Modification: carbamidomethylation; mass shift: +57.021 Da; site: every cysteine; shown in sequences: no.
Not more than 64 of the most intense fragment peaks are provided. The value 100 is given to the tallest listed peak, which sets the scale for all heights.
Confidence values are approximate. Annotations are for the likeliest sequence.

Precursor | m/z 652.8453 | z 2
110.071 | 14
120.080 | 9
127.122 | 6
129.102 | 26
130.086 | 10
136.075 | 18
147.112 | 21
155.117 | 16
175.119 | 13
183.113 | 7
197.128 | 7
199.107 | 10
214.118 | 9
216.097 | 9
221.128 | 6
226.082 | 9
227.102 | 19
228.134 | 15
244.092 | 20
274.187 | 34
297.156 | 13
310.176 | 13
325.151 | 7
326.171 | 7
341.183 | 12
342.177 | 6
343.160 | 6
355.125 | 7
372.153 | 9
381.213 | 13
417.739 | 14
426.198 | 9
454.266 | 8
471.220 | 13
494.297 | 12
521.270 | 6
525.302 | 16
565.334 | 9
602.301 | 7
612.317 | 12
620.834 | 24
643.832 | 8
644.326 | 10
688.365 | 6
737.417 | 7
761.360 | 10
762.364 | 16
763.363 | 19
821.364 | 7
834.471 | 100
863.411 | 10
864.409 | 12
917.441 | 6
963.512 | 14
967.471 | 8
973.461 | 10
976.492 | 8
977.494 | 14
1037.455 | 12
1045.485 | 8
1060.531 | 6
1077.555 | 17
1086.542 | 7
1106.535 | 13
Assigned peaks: none
Interpretation: no confident match

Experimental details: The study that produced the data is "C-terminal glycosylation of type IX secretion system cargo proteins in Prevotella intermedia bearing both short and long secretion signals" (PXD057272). Organism(s): Prevotella intermedia ATCC 25611 = DSM 20706. The sample: strain: ATCC 25611; medium: brain-heart infusion and tryptic soy broth with hemin, vitamin K and cysteine; time: 24 h growth. Protease for the digest: trypsin. Mass spectrometer: Orbitrap Fusion Lumos.